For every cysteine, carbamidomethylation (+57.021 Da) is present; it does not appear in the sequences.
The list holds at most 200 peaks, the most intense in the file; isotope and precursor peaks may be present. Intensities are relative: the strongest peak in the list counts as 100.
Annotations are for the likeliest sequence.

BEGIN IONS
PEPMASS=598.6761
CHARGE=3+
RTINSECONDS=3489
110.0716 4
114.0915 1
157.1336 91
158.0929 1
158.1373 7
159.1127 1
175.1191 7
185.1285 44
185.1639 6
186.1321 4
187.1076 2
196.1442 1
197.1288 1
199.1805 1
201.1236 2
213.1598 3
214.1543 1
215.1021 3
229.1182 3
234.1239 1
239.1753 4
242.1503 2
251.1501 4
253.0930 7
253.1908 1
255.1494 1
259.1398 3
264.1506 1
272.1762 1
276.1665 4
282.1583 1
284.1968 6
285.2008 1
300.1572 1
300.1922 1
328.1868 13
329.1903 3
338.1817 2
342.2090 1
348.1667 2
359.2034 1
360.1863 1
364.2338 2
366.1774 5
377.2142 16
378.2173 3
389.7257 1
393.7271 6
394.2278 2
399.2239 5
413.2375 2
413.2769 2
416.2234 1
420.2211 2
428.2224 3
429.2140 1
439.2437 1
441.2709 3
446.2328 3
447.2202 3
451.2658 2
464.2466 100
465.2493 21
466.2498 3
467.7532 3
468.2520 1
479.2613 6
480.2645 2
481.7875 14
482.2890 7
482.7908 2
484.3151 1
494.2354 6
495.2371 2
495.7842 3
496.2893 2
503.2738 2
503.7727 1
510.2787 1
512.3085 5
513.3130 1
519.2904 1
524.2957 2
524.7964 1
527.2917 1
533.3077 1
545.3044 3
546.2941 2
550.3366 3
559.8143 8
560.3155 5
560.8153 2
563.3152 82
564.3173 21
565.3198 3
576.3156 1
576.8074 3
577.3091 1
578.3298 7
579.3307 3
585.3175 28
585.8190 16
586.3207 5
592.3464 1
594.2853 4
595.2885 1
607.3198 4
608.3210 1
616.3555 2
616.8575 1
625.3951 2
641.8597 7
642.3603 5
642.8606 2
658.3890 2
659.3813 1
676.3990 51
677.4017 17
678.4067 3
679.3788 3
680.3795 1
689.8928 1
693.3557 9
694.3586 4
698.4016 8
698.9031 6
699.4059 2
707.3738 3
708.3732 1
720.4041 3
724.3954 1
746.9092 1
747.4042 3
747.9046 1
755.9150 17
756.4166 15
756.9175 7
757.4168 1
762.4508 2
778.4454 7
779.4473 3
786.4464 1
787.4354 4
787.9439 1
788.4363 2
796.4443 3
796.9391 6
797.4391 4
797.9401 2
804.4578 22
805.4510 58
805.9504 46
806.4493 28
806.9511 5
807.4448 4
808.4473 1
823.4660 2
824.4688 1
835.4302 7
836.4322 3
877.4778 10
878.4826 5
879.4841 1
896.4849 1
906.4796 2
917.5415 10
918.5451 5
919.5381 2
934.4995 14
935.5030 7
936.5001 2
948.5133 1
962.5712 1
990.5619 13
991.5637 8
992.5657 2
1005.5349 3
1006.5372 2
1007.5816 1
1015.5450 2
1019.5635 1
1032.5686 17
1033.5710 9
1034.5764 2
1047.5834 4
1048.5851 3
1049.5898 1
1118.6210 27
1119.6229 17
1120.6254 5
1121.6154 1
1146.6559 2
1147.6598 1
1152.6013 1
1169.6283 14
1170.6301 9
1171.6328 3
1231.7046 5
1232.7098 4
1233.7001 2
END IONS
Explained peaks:
* 110.0716 = immonium H
* 157.1336 = a2
* 158.0929 = y1-NH3
* 158.1373 = a2+i
* 159.1127 = int VS-CO
* 175.1191 = y1
* 185.1285 = b2
* 185.1639 = int IV-CO
* 186.1321 = b2+i
* 187.1076 = int VS
* 201.1236 = int DL-CO
* 213.1598 = int IV
* 214.1543 = int IQ-CO
* 215.1021 = int VD
* 229.1182 = int DL
* 242.1503 = int IQ
* 251.1501 = int IH
* 253.0930 = int HD
* 259.1398 = y2-NH3
* 276.1665 = y2
* 282.1583 = y5(2+)
* 284.1968 = b3
* 285.2008 = b3+i
* 300.1922 = int IVS
* 328.1868 = int IVD
* 329.1903 = int IVD+i
* 359.2034 = y3-H2O
* 360.1863 = y3-NH3
* 364.2338 = int LIH
* 366.1774 = int IHD
* 377.2142 = y3
* 378.2173 = y3+i
* 393.7271 = y7-H2O(2+)
* 394.2278 = y7-H2O(2+)+i
* 399.2239 = b4
* 439.2437 = b8(2+)
* 441.2709 = int IVDL
* 446.2328 = y4-H2O
* 447.2202 = y4-NH3
* 464.2466 = y4
* 465.2493 = y4+i
* 466.2498 = y4+2i
* 479.2613 = int DLIH
* 480.2645 = int DLIH+i
* 484.3151 = a5
* 494.2354 = int HDIQ
* 495.2371 = int HDIQ+i
* 495.7842 = b9(2+)
* 496.2893 = b9(2+)+i
* 512.3085 = b5
* 513.3130 = b5+i
* 545.3044 = y5-H2O
* 546.2941 = y5-NH3
* 559.8143 = b10(2+)
* 560.3155 = b10(2+)+i
* 560.8153 = b10(2+)+2i
* 563.3152 = y5
* 564.3173 = y5+i
* 565.3198 = y5+2i
* 576.3156 = y10-H2O(2+)
* 576.8074 = y10-NH3(2+)
* 577.3091 = y10-NH3(2+)+i
* 585.3175 = y10(2+)
* 585.8190 = y10(2+)+i
* 586.3207 = y10(2+)+2i
* 616.3555 = b11(2+)
* 616.8575 = b11(2+)+i
* 625.3951 = b6
* 641.8597 = y11(2+)
* 642.3603 = y11(2+)+i
* 642.8606 = y11(2+)+2i
* 658.3890 = y6-H2O
* 676.3990 = y6
* 677.4017 = y6+i
* 678.4067 = y6+2i
* 689.8928 = y12-NH3(2+)
* 698.4016 = y12(2+)
* 698.9031 = y12(2+)+i
* 699.4059 = y12(2+)+2i
* 746.9092 = y13-H2O(2+)
* 747.4042 = y13-NH3(2+)
* 747.9046 = y13-NH3(2+)+i
* 755.9150 = y13(2+)
* 756.4166 = y13(2+)+i
* 756.9175 = y13(2+)+2i
* 757.4168 = y13(2+)+3i
* 762.4508 = b7
* 786.4464 = y7-H2O
* 787.4354 = y7-NH3
* 788.4363 = y7-NH3+i
* 796.4443 = y14-H2O(2+)
* 796.9391 = y14-NH3(2+)
* 797.4391 = y14-NH3(2+)+i
* 797.9401 = y14-NH3(2+)+2i
* 804.4578 = y7
* 805.4510 = y14(2+)
* 805.9504 = y14(2+)+i
* 806.4493 = y14(2+)+2i
* 806.9511 = y14(2+)+3i
* 877.4778 = b8
* 878.4826 = b8+i
* 879.4841 = b8+2i
* 917.5415 = y8
* 918.5451 = y8+i
* 962.5712 = a9
* 990.5619 = b9
* 991.5637 = b9+i
* 992.5657 = b9+2i
* 1015.5450 = y9-NH3
* 1032.5686 = y9
* 1033.5710 = y9+i
* 1034.5764 = y9+2i
* 1118.6210 = b10
* 1119.6229 = b10+i
* 1120.6254 = b10+2i
* 1152.6013 = y10-NH3
* 1169.6283 = y10
* 1170.6301 = y10+i
* 1171.6328 = y10+2i
* 1231.7046 = b11
* 1232.7098 = b11+i
Candidate sequences: {"AIVDLIHDIQIVSTTR": "secure"}
Calculated monoisotopic mass: 1793.0047 Da
Matched intensity: 85%
Protein match: Nuclear pore membrane glycoprotein 210 (NUP210, Q8TEM1)
Location: 111-126
Neutral mass: 1793.006 Da

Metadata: The sample was prepared from Homo sapiens. Fragmentation technique: HCD.